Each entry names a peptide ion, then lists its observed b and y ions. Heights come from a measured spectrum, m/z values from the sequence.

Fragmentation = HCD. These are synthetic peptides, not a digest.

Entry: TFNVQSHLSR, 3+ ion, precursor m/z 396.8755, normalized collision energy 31
175.119,21 <y1>
249.123,11 <b2>
256.651,14 <y4++>
262.151,27 <y2>
300.167,10 <y5++>
363.166,2 <b3>
364.196,5 <y6++>
375.235,33 <y3>
413.730,15 <y7++>
462.235,10 <b4>
470.752,10 <y8++>
512.294,31 <y4>
544.286,2 <y9++>
599.326,98 <y5>
727.385,100 <y6>
826.453,16 <y7>
940.496,3 <y8>

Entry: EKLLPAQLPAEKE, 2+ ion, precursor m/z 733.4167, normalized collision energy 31
148.060,1 <y1>
258.145,21 <b2>
276.155,11 <y2>
371.229,46 <b3>
405.198,3 <y3>
476.235,2 <y4>
484.313,35 <b4>
491.764,4 <y9++>
548.306,2 <y10++>
573.288,43 <y5>
652.403,1 <b6>
668.895,4 <y12++>
686.372,8 <y6>
780.461,3 <b7>
814.430,3 <y7>
885.468,5 <y8>
893.545,5 <b8>
982.520,100 <y9>
1061.635,2 <b10>
1095.604,18 <y10>
1190.678,5 <b11>
1208.688,13 <y11>

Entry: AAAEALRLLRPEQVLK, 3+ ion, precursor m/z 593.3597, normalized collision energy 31
143.081,14 <b2>
147.113,40 <y1>
214.119,3 <b3>
244.166,2 <y4++>
260.197,15 <y2>
343.161,2 <b4>
359.265,1 <y3>
487.324,1 <y4>
533.330,8 <b10++>
646.378,17 <b12++>
682.940,2 <y11++>
683.383,1 <b7>
710.407,81 <b13++>
713.419,5 <y6>
718.459,8 <y12++>
759.941,100 <b14++>
782.980,8 <y13++>
796.468,2 <b8>
816.483,85 <b15++>
818.499,33 <y14++>
854.017,12 <y15++>
909.552,3 <b9>

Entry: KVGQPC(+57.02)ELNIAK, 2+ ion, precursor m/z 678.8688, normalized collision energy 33
147.113,28 <y1>
218.150,40 <y2>
228.171,12 <b2>
285.192,4 <b3>
331.234,9 <y3>
400.192,3 <b7++>
413.251,17 <b4>
445.277,15 <y4>
456.734,4 <b8++>
472.747,13 <y8++>
510.303,1 <b5>
513.755,12 <b9++>
558.361,11 <y5>
570.298,6 <b10++>
605.816,1 <b11++>
687.404,5 <y6>
799.377,15 <b7>
847.434,6 <y7>
912.461,19 <b8>
944.487,100 <y8>
1026.504,45 <b9>
1072.546,2 <y9>
1129.567,49 <y10>
1139.588,16 <b10>
1210.625,11 <b11>
1228.635,18 <y11>

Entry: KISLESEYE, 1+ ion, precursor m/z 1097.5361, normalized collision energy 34
148.060,14 <y1>
242.186,24 <b2>
311.124,88 <y2>
329.218,40 <b3>
442.302,51 <b4>
527.198,16 <y4>
571.345,79 <b5>
658.377,45 <b6>
787.420,100 <b7>
856.357,7 <y7>
950.483,67 <b8>

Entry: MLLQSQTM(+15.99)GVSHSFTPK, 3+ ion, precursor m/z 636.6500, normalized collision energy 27
147.113,13 <y1>
244.166,16 <y2>
245.132,81 <b2>
345.213,6 <y3>
358.216,16 <b3>
486.274,3 <b4>
553.769,3 <y10++>
579.314,3 <y5>
604.292,26 <y11++>
668.322,10 <y12++>
711.838,87 <y13++>
716.373,3 <y6>
775.867,55 <y14++>
803.405,16 <y7>
832.409,100 <y15++>
888.951,19 <y16++>
959.495,6 <y9>
1207.578,6 <y11>